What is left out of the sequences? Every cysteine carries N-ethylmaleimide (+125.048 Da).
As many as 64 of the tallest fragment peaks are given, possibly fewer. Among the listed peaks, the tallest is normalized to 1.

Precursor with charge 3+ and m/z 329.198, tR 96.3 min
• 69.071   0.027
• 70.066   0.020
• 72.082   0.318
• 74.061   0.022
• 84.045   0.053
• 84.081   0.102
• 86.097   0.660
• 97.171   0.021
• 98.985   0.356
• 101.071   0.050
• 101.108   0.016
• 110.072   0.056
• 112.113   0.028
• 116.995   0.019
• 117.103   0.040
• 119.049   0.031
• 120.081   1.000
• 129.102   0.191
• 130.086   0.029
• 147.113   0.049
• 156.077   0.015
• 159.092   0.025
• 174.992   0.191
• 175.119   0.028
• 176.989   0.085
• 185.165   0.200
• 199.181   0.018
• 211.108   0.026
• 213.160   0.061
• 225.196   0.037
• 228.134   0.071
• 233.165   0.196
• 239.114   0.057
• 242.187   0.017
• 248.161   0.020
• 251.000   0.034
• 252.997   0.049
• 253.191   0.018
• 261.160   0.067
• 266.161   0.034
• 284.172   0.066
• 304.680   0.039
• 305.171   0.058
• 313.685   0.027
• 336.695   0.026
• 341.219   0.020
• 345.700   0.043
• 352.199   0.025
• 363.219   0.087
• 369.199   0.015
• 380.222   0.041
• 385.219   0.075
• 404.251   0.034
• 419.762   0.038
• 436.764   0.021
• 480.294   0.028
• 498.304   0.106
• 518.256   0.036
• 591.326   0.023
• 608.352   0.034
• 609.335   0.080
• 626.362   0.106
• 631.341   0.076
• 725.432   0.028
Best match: FLVQLTHK - firm
Chemical formula: C47H76N12O11; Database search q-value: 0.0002; Taxon: Drosophila melanogaster; Observed mass: 984.572 Da; Order taken from the database: none
Peak labels:
- y1, 147.113
- y1++, 74.061
- y2, 284.172
- y3, 385.219
- y4, 498.304
- y5, 626.362
- y5++, 313.685
- y6, 725.432
- y6++, 363.219
- y7++, 419.762
- b2, 261.160
- y1-H2O, 129.102
- y1-NH3, 130.086
- y2-H2O, 266.161
- y4-H2O, 480.294
- y5-H2O, 608.352
- y5-NH3, 609.335
- y5-H2O++, 304.680
- y5-NH3++, 305.171
- a2, 233.165
- internal LV-CO, 185.165
- internal LV, 213.160
- internal VQ, 228.134
- internal TH, 239.114
- internal LVQ, 341.219
- internal LTH, 352.199
- immonium V, 72.082
- immonium Q-NH3, 84.045
- immonium K-NH3, 84.081
- immonium L/I, 86.097
- immonium Q, 101.071
- immonium K, 101.108
- immonium H, 110.072
- immonium F, 120.081

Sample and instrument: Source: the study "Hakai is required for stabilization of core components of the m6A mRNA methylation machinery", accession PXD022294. Sample from Drosophila melanogaster. Conditions of this sample: strain: S2R+; material: cells; genotype: control knockdown (lacZ dsRNA). The proteins were cleaved with trypsin. The instrument was Q Exactive Plus, and the fragmentation method was HCD.